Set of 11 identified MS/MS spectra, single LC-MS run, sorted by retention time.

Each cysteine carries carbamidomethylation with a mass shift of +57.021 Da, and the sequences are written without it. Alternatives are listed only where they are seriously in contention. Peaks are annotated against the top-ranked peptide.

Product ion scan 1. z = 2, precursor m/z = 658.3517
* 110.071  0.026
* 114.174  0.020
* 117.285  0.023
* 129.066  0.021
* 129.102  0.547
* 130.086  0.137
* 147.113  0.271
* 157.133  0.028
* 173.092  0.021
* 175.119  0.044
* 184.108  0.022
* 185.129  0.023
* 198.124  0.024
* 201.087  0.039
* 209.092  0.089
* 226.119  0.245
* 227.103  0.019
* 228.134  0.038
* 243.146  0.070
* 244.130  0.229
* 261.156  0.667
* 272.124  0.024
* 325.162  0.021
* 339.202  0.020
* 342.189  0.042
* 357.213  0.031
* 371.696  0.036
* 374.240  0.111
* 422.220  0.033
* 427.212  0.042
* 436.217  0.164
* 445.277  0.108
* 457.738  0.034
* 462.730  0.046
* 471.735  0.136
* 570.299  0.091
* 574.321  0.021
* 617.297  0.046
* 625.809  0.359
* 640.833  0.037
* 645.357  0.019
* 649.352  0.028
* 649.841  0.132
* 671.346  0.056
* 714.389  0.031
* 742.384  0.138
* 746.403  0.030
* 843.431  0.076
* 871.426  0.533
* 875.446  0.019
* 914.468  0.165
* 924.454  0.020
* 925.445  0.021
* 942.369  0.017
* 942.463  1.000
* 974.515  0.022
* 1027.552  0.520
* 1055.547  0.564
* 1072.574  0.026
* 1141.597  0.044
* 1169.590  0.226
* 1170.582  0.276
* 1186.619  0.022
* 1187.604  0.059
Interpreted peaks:
942.463  b(10)
261.156  y(2)
1055.547  b(11)
129.102  y(1)-18
871.426  b(9)
1027.552  a(11)
147.113  y(1)
244.130  y(2)-17
1169.590  b(12)
914.468  a(10)
436.217  b(9)^2
742.384  b(8)
130.086  y(1)-17
471.735  b(10)^2
649.841  prec-17^2
374.240  y(3)
445.277  y(4)
570.299  b(6)
843.431  a(9)
243.146  y(2)-18
671.346  b(7)
462.730  b(10)-18^2
1141.597  a(12)
342.189  b(4)
427.212  b(9)-18^2
201.087  int AE
228.134  int IN
371.696  b(8)^2
357.213  y(3)-17
714.389  a(8)
746.403  y(7)
157.133  int AI-28
649.352  prec-18^2
272.124  int AEA
185.129  int AI
974.515  y(9)
574.321  y(5)
173.092  int TA
129.066  b(2)
925.445  b(10)-17
325.162  b(4)-17
924.454  b(10)-18
875.446  y(8)
645.357  y(6)
Proposed peptides:
1) GAGRVETAEAINK	confident, 99%
Molecular formula: C54H94N18O20 | Theoretical neutral mass: 1314.6892 Da | Measured neutral mass: 1314.689 Da

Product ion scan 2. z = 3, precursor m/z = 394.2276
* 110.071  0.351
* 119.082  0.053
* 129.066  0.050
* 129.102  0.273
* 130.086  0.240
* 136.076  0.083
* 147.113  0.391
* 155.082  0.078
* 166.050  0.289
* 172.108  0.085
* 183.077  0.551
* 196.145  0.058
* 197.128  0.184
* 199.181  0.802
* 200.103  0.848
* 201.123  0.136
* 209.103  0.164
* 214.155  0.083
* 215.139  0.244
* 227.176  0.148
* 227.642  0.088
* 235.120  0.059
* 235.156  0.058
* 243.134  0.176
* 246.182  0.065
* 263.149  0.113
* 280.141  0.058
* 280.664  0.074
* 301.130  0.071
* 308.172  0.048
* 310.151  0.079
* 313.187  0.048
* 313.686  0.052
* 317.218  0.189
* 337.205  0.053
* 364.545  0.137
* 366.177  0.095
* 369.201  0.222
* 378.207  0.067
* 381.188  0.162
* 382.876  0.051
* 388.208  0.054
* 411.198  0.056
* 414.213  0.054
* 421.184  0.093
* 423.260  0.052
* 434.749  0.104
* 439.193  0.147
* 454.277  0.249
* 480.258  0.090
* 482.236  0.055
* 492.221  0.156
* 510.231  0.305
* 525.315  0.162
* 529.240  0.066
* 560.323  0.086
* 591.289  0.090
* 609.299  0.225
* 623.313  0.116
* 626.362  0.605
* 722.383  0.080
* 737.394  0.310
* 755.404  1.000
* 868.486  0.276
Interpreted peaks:
755.404  y(7)
200.103  b(2)
199.181  int II-28
626.362  y(6)
183.077  b(2)-17
147.113  y(1)
110.071  imm(H)
737.394  y(7)-18
868.486  y(8)
129.102  y(1)-18
454.277  y(4)
215.139  int IE-28
130.086  y(1)-17
369.201  y(7)-18^2
317.218  y(3)
243.134  int IE
209.103  int AH
381.188  int TAHA
525.315  y(5)
227.176  int II
439.193  int ETAH
434.749  y(8)^2
227.642  y(4)^2
172.108  a(2)
310.151  int TAH
378.207  y(7)^2
246.182  y(2)
280.141  int AHA
313.686  y(6)^2
313.187  b(3)
308.172  int HAV
Proposed peptides:
1) AQIIETAHAVK	confident, 99%
Molecular formula: C52H89N15O16 | Theoretical neutral mass: 1179.6612 Da | Measured neutral mass: 1179.661 Da

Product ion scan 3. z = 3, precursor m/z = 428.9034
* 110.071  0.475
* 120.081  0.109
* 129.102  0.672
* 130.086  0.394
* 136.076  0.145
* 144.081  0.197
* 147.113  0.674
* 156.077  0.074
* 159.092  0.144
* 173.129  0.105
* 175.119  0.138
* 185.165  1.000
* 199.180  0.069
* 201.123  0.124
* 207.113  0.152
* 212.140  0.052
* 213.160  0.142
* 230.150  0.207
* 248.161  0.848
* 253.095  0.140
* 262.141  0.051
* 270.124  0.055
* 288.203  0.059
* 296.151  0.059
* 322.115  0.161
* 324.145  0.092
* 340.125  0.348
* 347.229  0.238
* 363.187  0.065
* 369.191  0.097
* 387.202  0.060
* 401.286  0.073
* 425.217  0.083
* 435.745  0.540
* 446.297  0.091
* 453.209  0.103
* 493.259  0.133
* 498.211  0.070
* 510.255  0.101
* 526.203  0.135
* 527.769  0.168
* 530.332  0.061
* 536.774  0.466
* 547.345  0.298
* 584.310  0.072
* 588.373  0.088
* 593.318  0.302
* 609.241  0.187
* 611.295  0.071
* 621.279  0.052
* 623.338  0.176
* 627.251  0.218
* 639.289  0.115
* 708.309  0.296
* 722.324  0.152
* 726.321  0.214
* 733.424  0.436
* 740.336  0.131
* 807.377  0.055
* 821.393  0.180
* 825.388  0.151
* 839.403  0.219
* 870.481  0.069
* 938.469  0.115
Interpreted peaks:
185.165  a(2)
248.161  y(2)
147.113  y(1)
129.102  y(1)-18
435.745  y(7)^2
110.071  imm(H)
536.774  y(9)^2
733.424  y(6)
130.086  y(1)-17
340.125  int SDH
593.318  y(10)^2
547.345  y(5)
347.229  y(3)
839.403  b(7)
230.150  y(2)-18
821.393  b(7)-18
527.769  y(9)-18^2
322.115  int SDH-18
159.092  imm(W)
213.160  b(2)
253.095  int DH
526.203  int SDHW
493.259  y(8)^2
201.123  int LS
938.469  b(8)
173.129  int LS-28
453.209  int LSDH
369.191  int WTV-18
324.145  int HW
446.297  y(4)
584.310  y(10)-18^2
870.481  y(7)
387.202  int WTV
296.151  int HW-28
Proposed peptides:
1) VLSDHWTVVTK	confident, 99%
Molecular formula: C59H93N15O17 | Theoretical neutral mass: 1283.6874 Da | Measured neutral mass: 1283.688 Da

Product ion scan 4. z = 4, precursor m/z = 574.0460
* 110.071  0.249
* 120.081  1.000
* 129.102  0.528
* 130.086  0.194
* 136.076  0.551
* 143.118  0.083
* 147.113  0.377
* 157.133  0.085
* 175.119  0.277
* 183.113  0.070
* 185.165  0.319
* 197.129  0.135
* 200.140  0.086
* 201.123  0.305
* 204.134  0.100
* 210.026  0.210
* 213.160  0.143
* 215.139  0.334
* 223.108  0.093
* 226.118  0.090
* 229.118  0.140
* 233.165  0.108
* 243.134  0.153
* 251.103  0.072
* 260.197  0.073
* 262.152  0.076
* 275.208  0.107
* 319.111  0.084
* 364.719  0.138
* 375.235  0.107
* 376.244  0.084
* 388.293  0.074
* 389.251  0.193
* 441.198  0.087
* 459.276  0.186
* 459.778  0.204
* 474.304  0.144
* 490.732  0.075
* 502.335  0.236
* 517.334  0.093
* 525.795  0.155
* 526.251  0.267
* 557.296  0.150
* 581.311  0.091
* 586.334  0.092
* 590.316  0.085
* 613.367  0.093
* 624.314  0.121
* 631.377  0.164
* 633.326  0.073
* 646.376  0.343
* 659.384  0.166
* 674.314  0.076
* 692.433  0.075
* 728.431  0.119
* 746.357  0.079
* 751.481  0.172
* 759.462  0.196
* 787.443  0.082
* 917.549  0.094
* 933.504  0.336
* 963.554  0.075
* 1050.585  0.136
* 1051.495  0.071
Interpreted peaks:
120.081  imm(F)
175.119  y(1)
526.251  b(10)^2
110.071  imm(H)
502.335  y(4)
389.251  y(3)
631.377  y(5)
364.719  y(6)^2
624.314  b(12)-18^2
728.431  y(6)
613.367  y(5)-18
441.198  b(8)^2
490.732  b(9)^2
1051.495  b(10)
Proposed peptides:
1) ASAHFEHTVAITENGPEILTR	fairly confident, 90%
Molecular formula: C100H157N29O33 | Theoretical neutral mass: 2292.1499 Da | From protein: Methionine aminopeptidase (map, A0A857DEH7) | Species: Dehalobacter restrictus | Measured neutral mass: 2292.155 Da

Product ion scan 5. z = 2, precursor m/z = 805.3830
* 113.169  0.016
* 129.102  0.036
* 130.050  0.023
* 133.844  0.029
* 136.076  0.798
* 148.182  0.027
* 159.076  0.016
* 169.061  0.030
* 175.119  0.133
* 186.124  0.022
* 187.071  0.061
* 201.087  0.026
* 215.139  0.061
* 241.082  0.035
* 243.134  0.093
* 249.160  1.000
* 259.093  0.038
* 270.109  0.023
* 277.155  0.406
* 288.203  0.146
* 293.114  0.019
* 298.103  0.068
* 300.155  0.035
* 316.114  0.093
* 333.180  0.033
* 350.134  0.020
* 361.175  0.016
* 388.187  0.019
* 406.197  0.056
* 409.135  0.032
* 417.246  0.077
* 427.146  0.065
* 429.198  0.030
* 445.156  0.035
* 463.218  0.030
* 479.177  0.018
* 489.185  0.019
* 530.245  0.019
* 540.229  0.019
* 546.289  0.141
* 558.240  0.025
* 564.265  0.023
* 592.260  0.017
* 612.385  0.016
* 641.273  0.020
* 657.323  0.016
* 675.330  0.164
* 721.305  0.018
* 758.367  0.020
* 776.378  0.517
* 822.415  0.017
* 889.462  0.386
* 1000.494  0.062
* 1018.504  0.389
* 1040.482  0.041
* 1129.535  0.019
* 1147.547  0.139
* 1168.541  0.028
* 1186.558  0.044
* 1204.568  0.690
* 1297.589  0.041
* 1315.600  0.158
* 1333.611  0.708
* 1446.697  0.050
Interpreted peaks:
249.160  a(2)
136.076  imm(Y)
1333.611  y(11)
1204.568  y(10)
776.378  y(6)
277.155  b(2)
1018.504  y(8)
889.462  y(7)
675.330  y(5)
1315.600  y(11)-18
288.203  y(2)
546.289  y(4)
1147.547  y(9)
175.119  y(1)
316.114  int EGE
243.134  int LE
417.246  y(3)
298.103  int EGE-18
1000.494  y(8)-18
187.071  int EG
215.139  int LT
406.197  b(3)
1446.697  y(12)
1186.558  y(10)-18
259.093  int EE
241.082  int EE-18
300.155  int LEG
445.156  int EGEE
429.198  int LEGE
169.061  int EG-18
463.218  b(4)
564.265  a(5)
758.367  y(6)-18
1129.535  y(9)-18
489.185  int TEEE
388.187  b(3)-18
721.305  b(6)
592.260  b(5)
159.076  int EG-28
657.323  y(5)-18
Proposed peptides:
1) YLEGEELTEEEIR	confident, 99%
Molecular formula: C69H108N16O28 | Theoretical neutral mass: 1608.7519 Da | Measured neutral mass: 1608.751 Da

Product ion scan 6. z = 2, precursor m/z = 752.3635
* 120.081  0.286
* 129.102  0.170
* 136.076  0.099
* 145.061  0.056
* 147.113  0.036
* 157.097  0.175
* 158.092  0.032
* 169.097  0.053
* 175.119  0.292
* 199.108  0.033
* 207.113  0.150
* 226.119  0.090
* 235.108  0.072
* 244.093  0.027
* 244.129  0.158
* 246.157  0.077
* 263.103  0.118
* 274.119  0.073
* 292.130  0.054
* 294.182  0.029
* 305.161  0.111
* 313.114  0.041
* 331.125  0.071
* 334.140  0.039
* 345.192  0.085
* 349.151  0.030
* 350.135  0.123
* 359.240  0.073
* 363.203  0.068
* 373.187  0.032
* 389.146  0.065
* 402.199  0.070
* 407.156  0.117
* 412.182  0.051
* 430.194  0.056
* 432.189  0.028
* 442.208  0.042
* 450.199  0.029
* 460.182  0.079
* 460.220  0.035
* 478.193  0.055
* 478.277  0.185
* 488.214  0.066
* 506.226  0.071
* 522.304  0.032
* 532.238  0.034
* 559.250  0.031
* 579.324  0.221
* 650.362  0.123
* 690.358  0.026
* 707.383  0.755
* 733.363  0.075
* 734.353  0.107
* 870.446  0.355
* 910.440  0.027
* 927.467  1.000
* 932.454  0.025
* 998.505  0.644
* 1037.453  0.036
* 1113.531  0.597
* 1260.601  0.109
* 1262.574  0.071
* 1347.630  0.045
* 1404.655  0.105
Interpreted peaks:
927.467  y(9)
707.383  y(7)
998.505  y(10)
1113.531  y(11)
870.446  y(8)
175.119  y(1)
120.081  imm(F)
579.324  y(5)
157.097  b(2)
129.102  a(2)
244.129  b(3)
207.113  int SF-28
650.362  y(6)
350.135  int SFD
263.103  int FD
407.156  int GSFD
1260.601  y(12)
1404.655  y(14)
136.076  imm(Y)
226.119  b(3)-18
246.157  y(2)
359.240  y(3)
274.119  int GSF-18
235.108  int SF
506.226  b(5)
488.214  b(5)-18
145.061  int GS
292.130  int GSF
1347.630  y(13)
334.140  int FDA
373.187  b(4)-18
158.092  y(1)-17
522.304  y(4)
559.250  b(6)-18
349.151  int AGYG
910.440  y(9)-17
244.093  int DAG
690.358  y(7)-17
Proposed peptides:
1) VGSFDAGYGAGYLAR	confident, 99%
Molecular formula: C68H98N18O21 | Theoretical neutral mass: 1502.7154 Da | From protein: 1,4-dihydroxy-2-naphthoyl-CoA synthase (menB, A0A857DKC2) | Species: Dehalobacter restrictus | Measured neutral mass: 1502.712 Da

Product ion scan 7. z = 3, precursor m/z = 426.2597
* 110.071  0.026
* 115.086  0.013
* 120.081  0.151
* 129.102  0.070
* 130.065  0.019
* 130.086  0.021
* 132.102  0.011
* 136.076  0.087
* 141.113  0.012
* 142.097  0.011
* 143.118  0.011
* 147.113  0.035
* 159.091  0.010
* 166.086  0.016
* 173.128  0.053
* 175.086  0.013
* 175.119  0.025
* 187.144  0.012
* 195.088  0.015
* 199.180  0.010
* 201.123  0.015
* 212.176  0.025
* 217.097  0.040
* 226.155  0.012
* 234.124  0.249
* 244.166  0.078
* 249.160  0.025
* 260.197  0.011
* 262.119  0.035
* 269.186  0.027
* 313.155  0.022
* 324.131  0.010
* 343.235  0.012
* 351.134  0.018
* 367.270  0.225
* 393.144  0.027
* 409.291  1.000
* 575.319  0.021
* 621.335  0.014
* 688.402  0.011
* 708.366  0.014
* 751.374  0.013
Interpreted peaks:
244.166  y(2)
129.102  y(1)-18
173.128  a(2)
147.113  y(1)
110.071  imm(H)
130.086  y(1)-17
201.123  b(2)
708.366  b(7)
343.235  y(3)
226.155  y(2)-18
Proposed peptides:
1) SIGHELAIIVPK	fairly confident, 90%
Molecular formula: C59H101N15O16 | Theoretical neutral mass: 1275.7551 Da | Measured neutral mass: 1275.757 Da

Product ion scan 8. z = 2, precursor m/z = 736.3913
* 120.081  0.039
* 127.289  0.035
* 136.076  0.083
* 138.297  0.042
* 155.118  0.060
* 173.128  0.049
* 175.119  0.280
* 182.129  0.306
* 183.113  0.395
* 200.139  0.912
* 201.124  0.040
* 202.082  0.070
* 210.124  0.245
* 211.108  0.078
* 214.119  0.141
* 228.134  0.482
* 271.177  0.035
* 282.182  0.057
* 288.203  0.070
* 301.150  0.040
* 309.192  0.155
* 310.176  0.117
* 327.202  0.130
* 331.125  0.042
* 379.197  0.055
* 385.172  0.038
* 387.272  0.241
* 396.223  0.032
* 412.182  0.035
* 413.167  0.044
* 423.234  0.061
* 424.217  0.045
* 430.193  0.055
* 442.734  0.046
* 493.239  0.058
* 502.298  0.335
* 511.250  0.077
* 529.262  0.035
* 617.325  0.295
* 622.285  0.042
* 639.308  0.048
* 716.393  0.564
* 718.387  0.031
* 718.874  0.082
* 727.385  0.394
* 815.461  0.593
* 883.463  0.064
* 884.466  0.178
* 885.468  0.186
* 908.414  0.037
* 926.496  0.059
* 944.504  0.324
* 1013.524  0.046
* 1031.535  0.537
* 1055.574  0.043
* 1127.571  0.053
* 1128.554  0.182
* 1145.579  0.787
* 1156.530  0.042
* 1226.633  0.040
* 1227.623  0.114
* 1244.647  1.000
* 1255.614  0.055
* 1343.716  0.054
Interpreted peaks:
1244.647  y(11)
200.139  a(2)
1145.579  y(10)
815.461  y(7)
716.393  y(6)
1031.535  y(9)
228.134  b(2)
727.385  prec-18^2
502.298  y(4)
944.504  y(8)
617.325  y(5)
175.119  y(1)
210.124  b(2)-18
387.272  y(3)
1128.554  y(10)-17
309.192  b(3)-18
214.119  int VN
327.202  b(3)
310.176  b(3)-17
1227.623  y(11)-17
211.108  b(2)-17
511.250  b(5)-17
288.203  y(2)
202.082  int NS
423.234  b(4)-18
926.496  y(8)-18
430.193  int VNSE
1343.716  y(12)
1127.571  y(10)-18
639.308  b(6)-18
1013.524  y(9)-18
424.217  b(4)-17
331.125  int NSE
301.150  int VNS
1226.633  y(11)-18
271.177  y(2)-17
Proposed peptides:
1) QVVNSEVVDDVLR	confident, 99%
Molecular formula: C62H106N18O23 | Theoretical neutral mass: 1470.7678 Da | Measured neutral mass: 1470.768 Da

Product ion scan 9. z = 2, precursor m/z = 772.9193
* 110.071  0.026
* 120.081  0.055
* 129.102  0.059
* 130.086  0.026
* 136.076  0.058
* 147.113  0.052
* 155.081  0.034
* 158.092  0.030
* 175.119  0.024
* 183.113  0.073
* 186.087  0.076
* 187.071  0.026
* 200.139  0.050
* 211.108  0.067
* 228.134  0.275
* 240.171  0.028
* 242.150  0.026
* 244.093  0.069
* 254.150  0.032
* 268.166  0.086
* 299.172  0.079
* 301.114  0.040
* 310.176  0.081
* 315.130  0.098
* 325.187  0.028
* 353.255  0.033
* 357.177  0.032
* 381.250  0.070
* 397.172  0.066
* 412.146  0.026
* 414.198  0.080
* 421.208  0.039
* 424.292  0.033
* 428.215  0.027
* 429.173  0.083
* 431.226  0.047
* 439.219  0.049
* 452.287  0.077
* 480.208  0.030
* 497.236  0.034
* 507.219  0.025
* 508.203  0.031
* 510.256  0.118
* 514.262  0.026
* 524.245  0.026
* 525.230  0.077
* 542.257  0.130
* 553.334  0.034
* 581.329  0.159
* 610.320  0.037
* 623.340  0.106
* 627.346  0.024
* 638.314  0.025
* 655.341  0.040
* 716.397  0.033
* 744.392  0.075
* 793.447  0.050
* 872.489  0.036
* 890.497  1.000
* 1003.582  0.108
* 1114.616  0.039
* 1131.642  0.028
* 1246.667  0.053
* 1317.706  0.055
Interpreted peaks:
890.497  y(8)
228.134  b(2)
581.329  int PGILAE
542.257  b(5)
510.256  y(4)
1003.582  y(9)
623.340  y(5)
315.130  int ADQ
268.166  int IPG
429.173  int NADQ
310.176  y(2)
414.198  b(4)
299.172  b(3)
525.230  b(5)-17
452.287  int PGILA
186.087  int NA
381.250  int IPGI
244.093  int DQ
211.108  b(2)-17
397.172  b(4)-17
129.102  y(1)-18
136.076  imm(Y)
1317.706  y(12)
1246.667  y(11)
147.113  y(1)
793.447  y(7)
200.139  a(2)
439.219  y(3)
655.341  b(6)
301.114  int NAD
421.208  y(3)-18
1114.616  y(10)-17
872.489  y(8)-18
155.081  int PG
357.177  int DQI
158.092  int NA-28
1131.642  y(10)
428.215  int ADQI
242.150  int QI
524.245  b(5)-18
130.086  y(1)-17
514.262  a(5)
187.071  int AD
638.314  b(6)-17
627.346  a(6)
Proposed peptides:
1) LNADQIPGILAEYK	confident, 99%
Molecular formula: C70H113N17O22 | Theoretical neutral mass: 1543.8246 Da | Measured neutral mass: 1543.824 Da

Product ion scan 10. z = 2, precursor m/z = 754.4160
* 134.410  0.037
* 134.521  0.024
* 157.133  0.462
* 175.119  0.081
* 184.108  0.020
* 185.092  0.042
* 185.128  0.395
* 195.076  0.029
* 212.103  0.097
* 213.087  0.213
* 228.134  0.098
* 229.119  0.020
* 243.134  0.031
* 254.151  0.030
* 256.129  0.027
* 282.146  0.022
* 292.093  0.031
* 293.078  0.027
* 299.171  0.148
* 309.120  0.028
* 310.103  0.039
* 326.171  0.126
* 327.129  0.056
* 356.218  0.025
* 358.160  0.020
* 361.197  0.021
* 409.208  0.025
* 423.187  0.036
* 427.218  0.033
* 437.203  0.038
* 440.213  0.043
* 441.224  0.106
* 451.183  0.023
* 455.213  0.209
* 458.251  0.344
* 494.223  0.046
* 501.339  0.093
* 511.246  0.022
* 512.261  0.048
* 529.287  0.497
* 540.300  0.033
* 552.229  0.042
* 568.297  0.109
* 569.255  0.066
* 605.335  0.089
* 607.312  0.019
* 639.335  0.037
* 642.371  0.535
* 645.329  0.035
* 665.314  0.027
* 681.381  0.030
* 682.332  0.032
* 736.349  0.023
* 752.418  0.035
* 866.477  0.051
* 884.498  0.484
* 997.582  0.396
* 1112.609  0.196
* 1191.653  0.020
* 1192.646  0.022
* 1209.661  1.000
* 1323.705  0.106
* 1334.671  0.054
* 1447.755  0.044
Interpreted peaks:
1209.661  y(10)
642.371  y(5)
529.287  y(4)
884.498  y(7)
157.133  a(2)
997.582  y(8)
185.128  b(2)
458.251  y(3)
213.087  int PD
455.213  int PDLE
1112.609  y(9)
299.171  b(3)
326.171  int PDL
568.297  int PDLEI
441.224  y(3)-17
1323.705  y(11)
228.134  int LN
212.103  int NP
605.335  y(10)^2
175.119  y(1)
327.129  int NPD
512.261  y(4)-17
494.223  b(5)-17
440.213  int LNPD
185.092  int PD-28
243.134  int LE
681.381  int PDLEII
356.218  int LEI
736.349  b(7)-17
511.246  b(5)
282.146  b(3)-17
361.197  y(2)
1191.653  y(10)-18
184.108  int NP-28
358.160  int DLE
229.119  int DL
607.312  b(6)-17
Proposed peptides:
1) ALNPDLEIIAPWR	confident, 99%
Molecular formula: C70H110N18O19 | Theoretical neutral mass: 1506.8195 Da | Measured neutral mass: 1506.817 Da

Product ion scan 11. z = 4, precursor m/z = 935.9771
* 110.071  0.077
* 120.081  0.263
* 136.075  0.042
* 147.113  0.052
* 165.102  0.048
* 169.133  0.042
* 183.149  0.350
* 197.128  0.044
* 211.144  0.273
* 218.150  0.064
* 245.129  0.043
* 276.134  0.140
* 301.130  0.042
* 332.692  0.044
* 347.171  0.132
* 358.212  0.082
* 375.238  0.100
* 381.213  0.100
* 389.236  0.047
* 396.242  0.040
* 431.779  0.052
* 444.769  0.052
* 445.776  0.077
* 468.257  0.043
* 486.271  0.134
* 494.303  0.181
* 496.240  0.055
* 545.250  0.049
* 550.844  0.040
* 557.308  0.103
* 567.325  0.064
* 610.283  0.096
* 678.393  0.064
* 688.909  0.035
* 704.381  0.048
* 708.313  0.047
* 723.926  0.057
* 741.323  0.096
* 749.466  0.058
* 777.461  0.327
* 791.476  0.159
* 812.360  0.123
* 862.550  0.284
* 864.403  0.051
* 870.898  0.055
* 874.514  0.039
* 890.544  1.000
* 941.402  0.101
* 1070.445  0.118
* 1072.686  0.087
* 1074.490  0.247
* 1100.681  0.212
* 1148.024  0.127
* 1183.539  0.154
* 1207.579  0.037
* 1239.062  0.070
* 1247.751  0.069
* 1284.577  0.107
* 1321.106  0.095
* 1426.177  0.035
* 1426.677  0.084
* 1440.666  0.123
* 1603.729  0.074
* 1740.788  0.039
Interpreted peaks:
890.544  b(8)
183.149  int PL-28
777.461  b(7)
862.550  a(8)
211.144  int PL
120.081  imm(F)
1074.490  y(18)^2
1100.681  b(10)
494.303  b(9)^2
1183.539  y(10)
276.134  int FQ
486.271  int PIFQ
347.171  int FQA
1148.024  y(19)^2
812.360  y(7)
1440.666  y(13)
1070.445  y(9)
1284.577  y(11)
557.308  int PIFQA
941.402  y(8)
381.213  y(3)
610.283  y(5)
741.323  y(6)
1321.106  y(22)^2
1072.686  a(10)
1426.677  y(24)^2+i
358.212  int PIF
445.776  b(8)^2
110.071  imm(H)
1603.729  y(14)
1239.062  y(21)-17^2
1247.751  b(11)
218.150  y(2)
678.393  int PDRVPL
567.325  b(5)
749.466  a(7)
723.926  b(13)^2
870.898  y(15)^2
496.240  y(4)
147.113  y(1)
545.250  int PFYH
704.381  int PIFQAF
389.236  b(7)^2
708.313  int PFYHY
332.692  b(6)^2
197.128  b(2)
245.129  int FP
468.257  b(4)
136.075  imm(Y)
169.133  a(2)
301.130  int YH
550.844  b(10)^2
1740.788  y(15)
1426.177  y(24)^2
Proposed peptides:
1) VPDRVPLIPIFQAFPFYHYGVTLEEAMNDYAK	confident, 99%
Molecular formula: C178H258N40O47S | Theoretical neutral mass: 3739.8749 Da | Measured neutral mass: 3739.879 Da

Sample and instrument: Proteins were cut into peptides with trypsin. Spectra from Orbitrap Exploris 480, fragmentation method HCD.